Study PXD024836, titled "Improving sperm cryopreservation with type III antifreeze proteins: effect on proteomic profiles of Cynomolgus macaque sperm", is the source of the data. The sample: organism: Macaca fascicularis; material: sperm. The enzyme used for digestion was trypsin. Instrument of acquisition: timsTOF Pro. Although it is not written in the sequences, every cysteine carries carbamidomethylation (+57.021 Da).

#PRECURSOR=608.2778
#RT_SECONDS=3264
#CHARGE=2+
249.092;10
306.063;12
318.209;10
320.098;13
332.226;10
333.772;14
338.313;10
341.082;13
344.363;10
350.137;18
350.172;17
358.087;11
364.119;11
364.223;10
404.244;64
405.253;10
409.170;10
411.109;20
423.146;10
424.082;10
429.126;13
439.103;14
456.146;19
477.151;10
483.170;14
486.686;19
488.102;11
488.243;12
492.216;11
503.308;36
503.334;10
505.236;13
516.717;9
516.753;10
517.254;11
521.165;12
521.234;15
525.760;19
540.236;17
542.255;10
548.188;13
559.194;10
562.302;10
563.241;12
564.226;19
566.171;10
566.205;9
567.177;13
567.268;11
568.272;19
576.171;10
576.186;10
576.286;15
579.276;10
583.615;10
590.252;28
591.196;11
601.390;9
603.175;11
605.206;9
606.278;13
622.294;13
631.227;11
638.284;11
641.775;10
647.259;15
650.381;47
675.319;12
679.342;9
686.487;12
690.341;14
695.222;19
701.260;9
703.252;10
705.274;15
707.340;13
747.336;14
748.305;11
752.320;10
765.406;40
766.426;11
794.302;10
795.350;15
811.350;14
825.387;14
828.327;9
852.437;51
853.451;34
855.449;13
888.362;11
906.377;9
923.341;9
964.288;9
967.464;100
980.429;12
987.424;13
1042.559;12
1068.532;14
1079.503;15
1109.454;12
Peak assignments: y4 404.244; y5 +V 503.308; y6 +F 650.381; y7 +D 765.406; y8 +S 852.437; y9 +D 967.464; b2 +M(ox)T 249.092; b3 +D 364.119; b5 +SD 566.171; y10-H2O(2+) 525.760; b6-H2O 695.222; b7-CH4SO 748.305; b7-H2O 794.302; b9-CH4SO 906.377
Peptide matches: {"M(ox)TDSDFVSAVK": "firm"}
Calculated monoisotopic mass: 1214.5489 Da; Measured neutral mass: 1214.541 Da; Peptide ends: one end was not made by the enzyme; Residues whose order the peaks leave open: M1-T2, S8-K11